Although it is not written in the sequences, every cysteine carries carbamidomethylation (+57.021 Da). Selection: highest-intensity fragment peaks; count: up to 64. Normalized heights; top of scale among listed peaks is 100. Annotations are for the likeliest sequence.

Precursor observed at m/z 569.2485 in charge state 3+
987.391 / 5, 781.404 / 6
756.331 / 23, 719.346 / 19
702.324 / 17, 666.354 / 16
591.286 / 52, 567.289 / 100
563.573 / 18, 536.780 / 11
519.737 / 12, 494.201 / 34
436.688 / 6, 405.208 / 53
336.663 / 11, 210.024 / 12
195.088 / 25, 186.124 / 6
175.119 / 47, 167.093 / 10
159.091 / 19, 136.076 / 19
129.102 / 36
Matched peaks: 175.119 -> y1, 405.208 -> y3, 591.286 -> y4, 719.346 -> y5, 756.331 -> y12^2+, 195.088 -> b2, 436.688 -> b8^2+, 987.391 -> b9, 494.201 -> b9^2+, 702.324 -> y5-17, 167.093 -> a2, 563.573 -> parent-17^3+, 136.076 -> imm Y, 159.091 -> imm W
Possible peptides:
* GHDRAYGDDQWTER, 90%
Molecular formula: C71H100N24O26; Error: -0.2 ppm; Explained intensity: 62%; Bond coverage: 6 of 13; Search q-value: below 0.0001; Source protein: L-threonine aldolase (ltaE, Q88R13); Taxon: Pseudomonas putida; Neutral mass: 1704.724 Da; Order taken from the database: G1-H2, D3-D8, T12-E13

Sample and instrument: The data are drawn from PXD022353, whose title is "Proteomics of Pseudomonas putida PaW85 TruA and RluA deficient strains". Sample: Pseudomonas putida KT2440. Sample conditions: strain: PaW85 (KT2440 isogenic); material: whole cells; genotype: truA deletion; medium: M9 glucose + casamino acids; time: mid-log phase. Cleavage enzyme: trypsin. The spectra were recorded on LTQ Orbitrap XL.